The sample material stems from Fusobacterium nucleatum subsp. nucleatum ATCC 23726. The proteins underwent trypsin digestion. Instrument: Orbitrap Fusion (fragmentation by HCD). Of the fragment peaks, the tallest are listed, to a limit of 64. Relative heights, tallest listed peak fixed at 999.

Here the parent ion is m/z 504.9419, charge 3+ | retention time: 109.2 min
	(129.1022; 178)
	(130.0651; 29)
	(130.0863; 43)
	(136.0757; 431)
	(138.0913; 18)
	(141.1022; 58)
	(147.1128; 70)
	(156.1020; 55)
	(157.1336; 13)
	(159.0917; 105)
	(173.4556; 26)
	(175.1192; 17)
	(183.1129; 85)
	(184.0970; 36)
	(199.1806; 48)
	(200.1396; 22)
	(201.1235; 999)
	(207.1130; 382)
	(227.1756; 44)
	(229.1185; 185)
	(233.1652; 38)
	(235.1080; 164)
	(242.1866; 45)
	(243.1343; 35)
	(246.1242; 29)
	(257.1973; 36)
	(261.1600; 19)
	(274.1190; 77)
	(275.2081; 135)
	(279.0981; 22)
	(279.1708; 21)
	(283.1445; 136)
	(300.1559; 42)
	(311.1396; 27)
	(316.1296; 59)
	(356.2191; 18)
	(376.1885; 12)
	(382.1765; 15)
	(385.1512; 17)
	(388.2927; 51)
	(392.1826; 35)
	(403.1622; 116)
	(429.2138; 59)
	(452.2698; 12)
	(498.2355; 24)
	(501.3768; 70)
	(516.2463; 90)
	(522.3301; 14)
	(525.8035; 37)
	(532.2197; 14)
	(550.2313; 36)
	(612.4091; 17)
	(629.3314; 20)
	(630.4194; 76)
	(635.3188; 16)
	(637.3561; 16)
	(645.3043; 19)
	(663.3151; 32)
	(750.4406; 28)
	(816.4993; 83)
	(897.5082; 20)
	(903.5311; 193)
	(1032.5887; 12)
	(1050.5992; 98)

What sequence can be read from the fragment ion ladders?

The precursor is at m/z 504.9419, its charge is 3+, and its neutral mass is 1511.804 Da.

The y series is read from the C-terminus and starts from water plus a proton (19.018):
y1 147.1128: +128.0950 = K
y2 275.2081: +128.0953 = K
y3 388.2927: +113.0846 = L/I
y4 501.3768: +113.0841 = L/I
y5 630.4194: +129.0426 = E
y6 816.4993: +186.0799 = W
y7 903.5311: +87.0318 = S
y8 1050.5992: +147.0681 = F
Final y -> MH+: 462.21 = a gap (residues unknown)

b series | from N-terminus | start H+ (1.007):
b2 229.1185: +228.1112 = possibly D + L/I, or E + V, or M + P (order not shown)
b3 300.1559: +71.0374 = A

Between the cleavages of b 300.1559 and y 1050.5992, by the precursor mass: 163.06 = Y

That gives <gap 228.1112>AYFSWELLKK; these steps do not settle the rest. Leu and Ile weigh the same, so both are written L.

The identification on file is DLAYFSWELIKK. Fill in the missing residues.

DL accounts for the 228.1112 gap (calc. 228.111).
Calculated mass 1511.802 Da; observed 1511.804 Da.

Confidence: 0.99
Ions assigned:
y1-H2O: 129.1022
y1-NH3: 130.0863
imm. Y: 136.0757
y1: 147.1128
imm. W: 159.0917
int LI-CO: 199.1806
a2: 201.1235
int AY-CO: 207.1130
int LI: 227.1756
b2: 229.1185
int AY: 235.1080
int IK: 242.1866
int EL: 243.1343
int SW-CO: 246.1242
y2-H2O: 257.1973
int SW: 274.1190
y2: 275.2081
int YF-CO: 283.1445
b3: 300.1559
int YF: 311.1396
int WE: 316.1296
int ELI: 356.2191
int AYF: 382.1765
int SWE-H2O: 385.1512
y3: 388.2927
int SWE: 403.1622
int WEL: 429.2138
y7++: 452.2698
y4: 501.3768
int SWEL: 516.2463
y8++: 525.8035
int FSWE: 550.2313
y5-H2O: 612.4091
y5: 630.4194
y6: 816.4993
y7: 903.5311
y8-H2O: 1032.5887
y8: 1050.5992